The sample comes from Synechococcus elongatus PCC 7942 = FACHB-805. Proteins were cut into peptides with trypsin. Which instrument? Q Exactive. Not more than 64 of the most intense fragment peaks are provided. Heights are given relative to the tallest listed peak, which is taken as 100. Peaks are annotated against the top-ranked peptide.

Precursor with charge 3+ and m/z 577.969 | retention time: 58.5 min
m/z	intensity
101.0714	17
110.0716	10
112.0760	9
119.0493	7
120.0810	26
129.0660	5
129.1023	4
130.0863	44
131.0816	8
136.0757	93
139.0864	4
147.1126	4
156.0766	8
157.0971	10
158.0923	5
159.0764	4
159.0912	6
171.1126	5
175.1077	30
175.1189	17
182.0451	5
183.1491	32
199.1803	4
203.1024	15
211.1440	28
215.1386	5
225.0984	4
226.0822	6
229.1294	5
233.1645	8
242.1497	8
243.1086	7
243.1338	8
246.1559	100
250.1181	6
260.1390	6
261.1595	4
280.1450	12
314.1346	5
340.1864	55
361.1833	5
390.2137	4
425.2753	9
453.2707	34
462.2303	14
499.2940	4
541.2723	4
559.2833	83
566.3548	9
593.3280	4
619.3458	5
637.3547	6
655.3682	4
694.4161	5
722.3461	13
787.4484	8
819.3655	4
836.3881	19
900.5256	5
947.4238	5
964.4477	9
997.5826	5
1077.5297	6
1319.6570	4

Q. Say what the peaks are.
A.
175.12	y1
246.16	y2
361.18	y3
462.23	y4
559.28	y5
280.15	y5++
722.35	y6
836.39	y7
964.45	y8
1077.53	y9
1319.66	y11
203.10	b2
655.37	b6
158.09	y1-NH3
229.13	y2-NH3
541.27	y5-H2O
819.37	y7-NH3
947.42	y8-NH3
637.35	b6-H2O
175.11	a2
183.15	internal PL-CO
211.14	internal PL
215.14	internal LE-CO
242.15	internal IQ
243.11	internal QN
243.13	internal LE
314.13	internal PTD
340.19	internal PLE
453.27	internal PLEI
566.35	internal PLEII
694.42	internal PLEIIQ
101.07	imm Q
136.08	imm Y

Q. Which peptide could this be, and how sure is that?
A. TTPLEIIQNYPTDAR, near certain

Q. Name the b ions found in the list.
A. b2 and b6.

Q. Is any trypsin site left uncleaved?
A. It has none.